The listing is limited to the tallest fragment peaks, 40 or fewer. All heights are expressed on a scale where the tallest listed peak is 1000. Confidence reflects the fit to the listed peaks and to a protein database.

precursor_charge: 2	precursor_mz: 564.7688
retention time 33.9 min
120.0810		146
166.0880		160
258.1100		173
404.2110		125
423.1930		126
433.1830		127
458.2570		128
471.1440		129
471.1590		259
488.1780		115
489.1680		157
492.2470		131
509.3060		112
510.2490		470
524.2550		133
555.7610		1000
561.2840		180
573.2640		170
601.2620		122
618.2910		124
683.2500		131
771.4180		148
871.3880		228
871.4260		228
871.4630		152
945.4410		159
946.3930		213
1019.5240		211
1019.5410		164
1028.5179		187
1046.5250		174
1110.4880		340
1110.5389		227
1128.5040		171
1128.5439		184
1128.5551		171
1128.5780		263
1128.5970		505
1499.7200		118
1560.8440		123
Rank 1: QETM(+15.99)IKTDF
Confidence: 0.90
Modified residues: oxidation on M4
Elemental formula: C48H77N11O18S
Bond coverage: 3 of 8
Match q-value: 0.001
Protein's organism: Homo sapiens
Observed mass: 1127.523 Da
Labelled peaks:
- 555.7610: precursor-H2O++
- 510.2490: y4
- 871.4260: y7
- 258.1100: b2
- 166.0880: y1
- 945.4410: b8-H2O
- 489.1680: b4-NH3
- 120.0810: immonium F
- 492.2470: y4-H2O
- 601.2620: b5-H2O
- 488.1780: b4-H2O

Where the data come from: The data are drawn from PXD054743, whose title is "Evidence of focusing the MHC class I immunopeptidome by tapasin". The sample was sourced from Homo sapiens. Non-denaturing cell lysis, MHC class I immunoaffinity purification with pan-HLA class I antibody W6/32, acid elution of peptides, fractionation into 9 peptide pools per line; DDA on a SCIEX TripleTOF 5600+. Experimental condition: strain: LCL 721.220; material: B-lymphoblast cell line; genotype: HLA-B*44:05 with tapasin; extract: MHC class I immunoaffinity purified peptides, acid eluted; fraction: 6. No protease step here; the peptides were measured undigested. Note that the instrument was TripleTOF 5600.